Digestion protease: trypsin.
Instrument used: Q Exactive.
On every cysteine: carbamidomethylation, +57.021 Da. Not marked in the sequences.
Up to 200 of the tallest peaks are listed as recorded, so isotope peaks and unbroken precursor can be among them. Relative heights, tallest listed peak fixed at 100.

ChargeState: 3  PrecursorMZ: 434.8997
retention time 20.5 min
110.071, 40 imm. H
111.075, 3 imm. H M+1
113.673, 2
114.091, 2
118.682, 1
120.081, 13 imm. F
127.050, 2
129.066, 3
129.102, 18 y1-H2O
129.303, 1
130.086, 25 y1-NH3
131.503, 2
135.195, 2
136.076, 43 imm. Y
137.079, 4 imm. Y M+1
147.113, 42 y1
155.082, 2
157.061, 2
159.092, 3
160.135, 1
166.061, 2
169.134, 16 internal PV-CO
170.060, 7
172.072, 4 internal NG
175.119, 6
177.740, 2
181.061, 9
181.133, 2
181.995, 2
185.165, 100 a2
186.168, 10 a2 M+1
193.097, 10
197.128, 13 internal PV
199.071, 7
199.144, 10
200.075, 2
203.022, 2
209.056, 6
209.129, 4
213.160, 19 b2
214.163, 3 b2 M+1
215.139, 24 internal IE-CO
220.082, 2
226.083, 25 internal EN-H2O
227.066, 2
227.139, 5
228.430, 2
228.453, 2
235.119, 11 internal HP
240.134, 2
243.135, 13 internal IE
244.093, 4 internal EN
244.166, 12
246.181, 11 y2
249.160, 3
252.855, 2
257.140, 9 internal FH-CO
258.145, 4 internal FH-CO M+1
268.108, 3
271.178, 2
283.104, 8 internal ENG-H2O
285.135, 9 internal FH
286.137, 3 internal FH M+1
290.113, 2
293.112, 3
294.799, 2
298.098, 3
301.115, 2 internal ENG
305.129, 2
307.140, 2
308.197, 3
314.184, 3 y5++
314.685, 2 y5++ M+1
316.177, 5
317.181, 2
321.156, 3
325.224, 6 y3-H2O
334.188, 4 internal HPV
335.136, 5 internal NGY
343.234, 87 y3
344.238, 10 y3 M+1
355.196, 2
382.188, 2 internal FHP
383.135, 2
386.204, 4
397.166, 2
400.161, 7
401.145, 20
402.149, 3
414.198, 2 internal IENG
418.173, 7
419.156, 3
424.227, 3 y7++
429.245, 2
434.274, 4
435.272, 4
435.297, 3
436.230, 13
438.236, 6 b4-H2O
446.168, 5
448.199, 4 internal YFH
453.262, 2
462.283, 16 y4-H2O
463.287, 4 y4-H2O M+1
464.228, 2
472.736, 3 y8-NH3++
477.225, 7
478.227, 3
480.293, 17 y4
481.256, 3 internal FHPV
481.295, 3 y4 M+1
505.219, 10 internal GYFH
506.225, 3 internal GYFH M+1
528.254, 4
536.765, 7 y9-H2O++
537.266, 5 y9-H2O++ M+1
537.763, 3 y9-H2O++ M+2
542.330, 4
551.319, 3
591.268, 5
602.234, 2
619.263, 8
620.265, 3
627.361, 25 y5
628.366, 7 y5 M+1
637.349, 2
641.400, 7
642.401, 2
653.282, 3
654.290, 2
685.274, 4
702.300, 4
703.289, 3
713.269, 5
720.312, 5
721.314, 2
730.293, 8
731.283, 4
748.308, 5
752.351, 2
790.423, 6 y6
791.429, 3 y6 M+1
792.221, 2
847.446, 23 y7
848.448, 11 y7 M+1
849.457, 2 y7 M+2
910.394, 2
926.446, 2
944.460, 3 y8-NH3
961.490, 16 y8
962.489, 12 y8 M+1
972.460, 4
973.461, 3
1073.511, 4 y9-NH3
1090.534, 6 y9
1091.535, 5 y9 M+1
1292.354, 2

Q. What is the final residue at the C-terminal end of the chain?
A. Residue: lysine (K).

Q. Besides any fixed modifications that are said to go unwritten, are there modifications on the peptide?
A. No, none.

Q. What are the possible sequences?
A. VIENGYFHPVK (99%)

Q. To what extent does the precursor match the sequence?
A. Calculated m/z 434.8996 implies an error of +0.3 ppm.

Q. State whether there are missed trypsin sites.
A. Missed cleavages: none.